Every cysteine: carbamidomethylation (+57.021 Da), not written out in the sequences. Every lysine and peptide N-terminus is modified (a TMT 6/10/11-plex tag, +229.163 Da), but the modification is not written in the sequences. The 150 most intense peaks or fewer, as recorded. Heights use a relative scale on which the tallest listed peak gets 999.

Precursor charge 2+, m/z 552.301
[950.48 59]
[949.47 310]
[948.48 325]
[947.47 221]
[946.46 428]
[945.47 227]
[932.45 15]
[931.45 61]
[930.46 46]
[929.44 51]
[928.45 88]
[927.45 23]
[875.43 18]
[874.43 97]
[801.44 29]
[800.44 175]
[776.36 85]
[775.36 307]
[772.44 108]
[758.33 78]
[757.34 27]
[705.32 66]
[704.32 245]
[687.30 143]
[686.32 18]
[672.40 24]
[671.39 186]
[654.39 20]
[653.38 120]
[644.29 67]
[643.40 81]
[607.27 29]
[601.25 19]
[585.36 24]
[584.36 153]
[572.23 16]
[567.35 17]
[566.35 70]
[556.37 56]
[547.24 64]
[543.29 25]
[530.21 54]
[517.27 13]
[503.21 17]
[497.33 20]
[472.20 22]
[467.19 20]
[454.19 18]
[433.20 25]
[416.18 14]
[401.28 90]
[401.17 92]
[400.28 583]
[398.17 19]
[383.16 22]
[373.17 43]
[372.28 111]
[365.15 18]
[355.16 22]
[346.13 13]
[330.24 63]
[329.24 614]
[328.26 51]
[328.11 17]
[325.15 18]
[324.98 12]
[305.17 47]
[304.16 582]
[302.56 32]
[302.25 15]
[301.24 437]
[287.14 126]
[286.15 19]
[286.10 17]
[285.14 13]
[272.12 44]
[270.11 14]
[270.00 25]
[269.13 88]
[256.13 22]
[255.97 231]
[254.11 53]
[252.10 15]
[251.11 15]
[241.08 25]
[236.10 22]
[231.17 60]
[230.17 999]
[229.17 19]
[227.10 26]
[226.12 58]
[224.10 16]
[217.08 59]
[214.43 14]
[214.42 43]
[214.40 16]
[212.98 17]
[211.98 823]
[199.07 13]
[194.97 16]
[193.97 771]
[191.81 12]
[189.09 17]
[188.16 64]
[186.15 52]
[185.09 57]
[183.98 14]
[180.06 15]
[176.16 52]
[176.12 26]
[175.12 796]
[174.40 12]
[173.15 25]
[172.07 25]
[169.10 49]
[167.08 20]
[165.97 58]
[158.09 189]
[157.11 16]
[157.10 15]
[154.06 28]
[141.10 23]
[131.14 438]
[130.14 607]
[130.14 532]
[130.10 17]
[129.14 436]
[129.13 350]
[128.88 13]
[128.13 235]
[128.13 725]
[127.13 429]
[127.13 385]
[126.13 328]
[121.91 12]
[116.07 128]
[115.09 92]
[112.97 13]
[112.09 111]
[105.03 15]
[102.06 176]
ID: VAPSSEER, confident, 99%
Molecular formula: C43[13C]4H79N12[15N]O17
Explained intensity: 69%
Measured neutral mass: 1102.587 Da
Order not fixed by the main ion series: none
What each peak is:
102.06: imm. E
112.09: imm. R-NH3
126.13: reporter ion
127.13: reporter ion
127.13: reporter ion
128.13: reporter ion
128.13: reporter ion
129.13: reporter ion
129.14: reporter ion
130.14: reporter ion
130.14: reporter ion
131.14: reporter ion
141.10: int AP-CO
157.10: int PS-CO
157.11: y1-H2O+
158.09: y1-NH3+
167.08: int PS-H2O
169.10: int AP
175.12: y1+
176.12: y1+ isotope
185.09: int PS
189.09: int SE-CO
199.07: int SE-H2O
217.08: int SE
230.17: intact tag
231.17: intact tag isotope
254.11: int PSS-H2O
256.13: int APS
272.12: int PSS
286.15: y2-H2O+
287.14: y2-NH3+
301.24: a1+
302.25: a1+ isotope
304.16: y2+
305.17: y2+ isotope
328.11: int SEE-H2O
329.24: b1+
330.24: b1+ isotope
346.13: int SEE
372.28: a2+
400.28: b2+
401.17: int PSSE
401.28: b2+ isotope
416.18: y3-NH3+
433.20: y3+
497.33: b3+
503.21: y4-NH3+
530.21: int PSSEE
543.29: prec-H2O++
556.37: a4+
566.35: b4-H2O+
567.35: b4-H2O+ isotope
584.36: b4+
585.36: b4+ isotope
607.27: y5+
643.40: a5+
653.38: b5-H2O+
654.39: b5-H2O+ isotope
671.39: b5+
672.40: b5+ isotope
686.32: y6-H2O+
687.30: y6-NH3+
704.32: y6+
705.32: y6+ isotope
757.34: y7-H2O+
758.33: y7-NH3+
772.44: a6+
775.36: y7+
776.36: y7+ isotope
800.44: b6+
801.44: b6+ isotope

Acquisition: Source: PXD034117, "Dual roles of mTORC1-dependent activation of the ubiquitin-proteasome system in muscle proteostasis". Sample species: Mus musculus. Sample conditions: material: skeletal muscle. Protease: trypsin. These spectra were measured on Q Exactive HF.